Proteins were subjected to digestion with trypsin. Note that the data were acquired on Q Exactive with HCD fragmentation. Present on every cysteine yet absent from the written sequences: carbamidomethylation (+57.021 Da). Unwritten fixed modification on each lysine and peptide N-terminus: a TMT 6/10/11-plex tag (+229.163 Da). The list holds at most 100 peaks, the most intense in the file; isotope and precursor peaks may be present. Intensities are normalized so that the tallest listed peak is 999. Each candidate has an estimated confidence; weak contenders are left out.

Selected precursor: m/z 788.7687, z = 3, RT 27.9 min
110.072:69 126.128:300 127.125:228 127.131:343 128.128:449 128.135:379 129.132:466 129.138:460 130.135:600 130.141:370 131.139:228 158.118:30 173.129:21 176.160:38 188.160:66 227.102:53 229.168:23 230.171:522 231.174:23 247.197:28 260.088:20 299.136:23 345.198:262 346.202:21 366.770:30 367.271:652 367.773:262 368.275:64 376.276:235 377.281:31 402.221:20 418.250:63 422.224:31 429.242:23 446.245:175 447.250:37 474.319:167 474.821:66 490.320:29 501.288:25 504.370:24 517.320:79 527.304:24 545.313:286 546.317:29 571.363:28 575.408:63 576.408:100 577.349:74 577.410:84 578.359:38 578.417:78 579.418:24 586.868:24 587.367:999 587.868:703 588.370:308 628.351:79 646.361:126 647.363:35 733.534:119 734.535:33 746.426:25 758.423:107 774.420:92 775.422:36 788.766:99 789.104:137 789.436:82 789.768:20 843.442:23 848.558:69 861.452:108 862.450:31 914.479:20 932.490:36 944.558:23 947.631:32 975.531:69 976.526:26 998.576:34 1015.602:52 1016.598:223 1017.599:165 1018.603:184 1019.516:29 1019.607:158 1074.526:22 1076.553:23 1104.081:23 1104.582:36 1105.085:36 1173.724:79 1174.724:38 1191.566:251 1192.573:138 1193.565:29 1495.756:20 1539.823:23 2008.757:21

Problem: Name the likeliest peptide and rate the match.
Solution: N[Deamidated]TVTQSASGDPEVDKK
P(correct): 99%
Next best: none close

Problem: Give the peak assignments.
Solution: y6^2 = 587.367, y6^2 M+1 = 587.868, y2^2 = 367.271, reporter ion = 130.135, intact tag = 230.171, reporter ion = 129.132, reporter ion = 129.138, reporter ion = 128.128, reporter ion = 128.135, reporter ion = 130.141, reporter ion = 127.131, y6^2 M+2 = 588.370, reporter ion = 126.128, b3 = 545.313, y2^2 M+1 = 367.773, b1 = 345.198, b10 = 1191.566, y1 = 376.276, reporter ion = 127.125, reporter ion = 131.139, b2 = 446.245, y4^2 = 474.319, b10 M+1 = 1192.573, p^3 M+1 = 789.104, b4 = 646.361, y2 = 733.534, b6 = 861.452, p^3 = 788.766, b5 = 774.420, p^3 M+2 = 789.436, b4-H2O = 628.351, a3 = 517.320, y6 = 1173.724, y3 = 848.558, y4^2 M+1 = 474.821, y2^2 M+2 = 368.275, a2 = 418.250, internal PE = 227.102, y6-H2O^2 = 578.359, y6 M+1 = 1174.724, b2 M+1 = 447.250, b7 = 932.490, b5 M+1 = 775.422, b4 M+1 = 647.363, y2 M+1 = 734.535, y4 = 947.631, y1 M+1 = 377.281, b6 M+1 = 862.450, b3 M+1 = 546.317, b8 = 1019.516, a5 = 746.426, b3-H2O = 527.304, b6-H2O = 843.442, intact tag M+1 = 231.174, b1 M+1 = 346.202, internal SGD = 260.088, p^3 M+3 = 789.768, b7-H2O = 914.479

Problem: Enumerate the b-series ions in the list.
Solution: b1, b2, b3, b4, b5, b6, b7, b8 and b10.

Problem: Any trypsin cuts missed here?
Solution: 1 (after K15).

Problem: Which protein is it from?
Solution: Eukaryotic translation initiation factor 2A (Eif2a, Q8BJW6), residues 517 to 532.

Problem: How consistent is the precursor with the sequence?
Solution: That is an error of +2.3 ppm, since the calculated m/z is 788.7669.